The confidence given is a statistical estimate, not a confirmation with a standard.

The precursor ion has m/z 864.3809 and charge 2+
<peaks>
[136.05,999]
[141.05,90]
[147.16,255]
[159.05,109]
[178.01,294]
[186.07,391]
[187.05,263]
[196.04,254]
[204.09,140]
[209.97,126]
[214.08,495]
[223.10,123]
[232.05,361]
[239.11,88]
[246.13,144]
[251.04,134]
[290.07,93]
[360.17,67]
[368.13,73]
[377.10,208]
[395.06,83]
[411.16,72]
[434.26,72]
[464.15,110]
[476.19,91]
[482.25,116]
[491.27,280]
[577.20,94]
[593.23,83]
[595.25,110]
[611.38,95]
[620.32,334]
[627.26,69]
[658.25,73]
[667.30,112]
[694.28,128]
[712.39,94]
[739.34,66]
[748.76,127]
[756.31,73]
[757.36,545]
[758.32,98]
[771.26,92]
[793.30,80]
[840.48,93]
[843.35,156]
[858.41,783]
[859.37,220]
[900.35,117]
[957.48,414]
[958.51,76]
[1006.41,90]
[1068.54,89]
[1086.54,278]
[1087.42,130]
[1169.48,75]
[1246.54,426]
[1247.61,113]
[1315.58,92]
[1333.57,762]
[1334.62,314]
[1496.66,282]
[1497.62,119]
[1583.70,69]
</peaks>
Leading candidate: [+57.0215]-SSYSC[+57.0215]EVTHEGSTVK, 0.90
Modified residues: carbamidomethylation on the N-terminus and carbamidomethylation on C5
Elemental formula: C70H110N20O29S
Calculated mass: 1726.7468 Da
Precursor error: +0.2 ppm
Intensity explained: 72%
Bonds covered: 13 of 14
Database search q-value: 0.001
Measured neutral mass: 1726.747 Da
Order not fixed by the main ion series: S12-T13
Annotated peaks: 136.05 is imm. Y, 147.16 is y1, 204.09 is a2, 214.08 is b2-H2O, 232.05 is b2, 246.13 is y2, 377.10 is b3-H2O, 395.06 is b3, 434.26 is y4, 464.15 is b4-H2O, 482.25 is b4, 491.27 is y5, 620.32 is y6, 658.25 is y12-H2O++, 667.30 is y12++, 739.34 is y7-H2O, 748.76 is y13++, 757.36 is y7, 758.32 is y7 13C, 771.26 is b6, 840.48 is y8-H2O, 858.41 is y8, 859.37 is y8 13C, 957.48 is y9, 958.51 is y9 13C, 1068.54 is y10-H2O, 1086.54 is y10, 1087.42 is y10 13C, 1246.54 is y11, 1247.61 is y11 13C, 1315.58 is y12-H2O, 1333.57 is y12, 1334.62 is y12 13C, 1496.66 is y13, 1497.62 is y13 13C, 1583.70 is y14

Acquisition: Protein digestion was performed with trypsin. Spectra were acquired by HCD fragmentation. Fragment m/z values are accurate only to about 0.5.